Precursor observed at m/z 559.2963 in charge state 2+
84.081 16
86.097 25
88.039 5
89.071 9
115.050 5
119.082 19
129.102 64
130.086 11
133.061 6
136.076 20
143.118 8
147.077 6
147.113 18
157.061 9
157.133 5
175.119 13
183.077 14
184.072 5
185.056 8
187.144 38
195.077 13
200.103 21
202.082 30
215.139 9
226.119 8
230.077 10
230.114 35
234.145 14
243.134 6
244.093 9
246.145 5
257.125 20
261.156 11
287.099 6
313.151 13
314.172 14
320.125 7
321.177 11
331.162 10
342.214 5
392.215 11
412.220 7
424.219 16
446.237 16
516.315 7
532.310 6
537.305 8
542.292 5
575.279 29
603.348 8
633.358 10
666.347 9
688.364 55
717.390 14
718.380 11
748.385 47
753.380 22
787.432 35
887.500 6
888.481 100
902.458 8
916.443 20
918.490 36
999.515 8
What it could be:
#1 AQGIN[+0.9840]GALSASK [99%]
Precursor mass error: +0.5 ppm
Backbone bonds with an ion: 7 of 11
Fragment ions:
84.081 16 Imm-K-NH3
86.097 25 Imm-L/I
88.039 5 unknown
89.071 9 unknown
115.050 5 unknown
119.082 19 unknown
129.102 64 y1-H2O
130.086 11 y1-NH3
133.061 6 unknown
136.076 20 unknown
143.118 8 unknown
147.077 6 unknown
147.113 18 y1
157.061 9 unknown
157.133 5 unknown
175.119 13 unknown
183.077 14 b2-NH3
184.072 5 unknown
185.056 8 unknown
187.144 38 unknown
195.077 13 unknown
200.103 21 b2
202.082 30 unknown
215.139 9 unknown
226.119 8 unknown
230.077 10 unknown
230.114 35 unknown
234.145 14 y2
243.134 6 unknown
244.093 9 internal N[+0.9840]GA
246.145 5 unknown
257.125 20 b3
261.156 11 unknown
287.099 6 unknown
313.151 13 unknown
314.172 14 unknown
320.125 7 unknown
321.177 11 unknown
331.162 10 unknown
342.214 5 unknown
392.215 11 y4
412.220 7 unknown
424.219 16 unknown
446.237 16 unknown
516.315 7 unknown
532.310 6 unknown
537.305 8 unknown
542.292 5 unknown
575.279 29 unknown
603.348 8 unknown
633.358 10 y7
666.347 9 unknown
688.364 55 unknown
717.390 14 unknown
718.380 11 unknown
748.385 47 y8
753.380 22 unknown
787.432 35 unknown
887.500 6 unknown
888.481 100 unknown
902.458 8 unknown
916.443 20 unknown
918.490 36 y10
999.515 8 unknown

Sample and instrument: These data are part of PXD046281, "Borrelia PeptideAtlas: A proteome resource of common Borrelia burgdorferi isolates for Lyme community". The material is from Borreliella burgdorferi. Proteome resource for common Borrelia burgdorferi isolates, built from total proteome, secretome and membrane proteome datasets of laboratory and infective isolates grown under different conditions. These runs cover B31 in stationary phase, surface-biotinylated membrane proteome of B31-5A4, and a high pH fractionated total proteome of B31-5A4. Sample conditions: run type: fraction series; strain: B31-5A4; extract: total proteome, high pH reversed-phase fractionation; fraction: fraction 3.